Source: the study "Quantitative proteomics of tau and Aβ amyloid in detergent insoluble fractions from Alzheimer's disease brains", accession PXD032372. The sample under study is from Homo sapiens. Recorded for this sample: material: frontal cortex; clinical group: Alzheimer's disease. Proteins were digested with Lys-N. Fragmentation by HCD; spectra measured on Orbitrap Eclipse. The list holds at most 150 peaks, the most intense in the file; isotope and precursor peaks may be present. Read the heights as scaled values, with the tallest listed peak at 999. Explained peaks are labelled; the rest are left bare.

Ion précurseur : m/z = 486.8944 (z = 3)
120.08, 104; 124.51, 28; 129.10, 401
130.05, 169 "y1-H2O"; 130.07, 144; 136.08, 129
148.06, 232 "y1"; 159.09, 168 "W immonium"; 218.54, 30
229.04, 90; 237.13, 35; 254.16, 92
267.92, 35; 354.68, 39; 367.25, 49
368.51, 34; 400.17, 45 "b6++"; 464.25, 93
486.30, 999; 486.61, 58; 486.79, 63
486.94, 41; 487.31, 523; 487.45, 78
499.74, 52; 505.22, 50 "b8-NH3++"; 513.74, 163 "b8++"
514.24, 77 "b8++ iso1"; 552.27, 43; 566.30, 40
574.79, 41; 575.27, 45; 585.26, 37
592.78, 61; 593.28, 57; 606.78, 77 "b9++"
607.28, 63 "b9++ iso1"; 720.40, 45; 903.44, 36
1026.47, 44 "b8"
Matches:
#1 KEQEHM[+15.9949]INWVE - probable
Modifications: oxidation on M6 | Elemental formula: C63H95N17O21S | Calculated monoisotopic mass: 1457.6609 Da | Precursor error: +0.3 ppm | Explained intensity: 24% | Cleavages seen: 4 of 10 | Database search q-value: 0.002 | Source protein: ATP synthase peripheral stalk subunit b, mitochondrial (ATP5PB, P24539) | Location: 210-220 | Precursor neutral mass: 1457.661 Da | Stretches of unproven order: K1-M6, I7-N8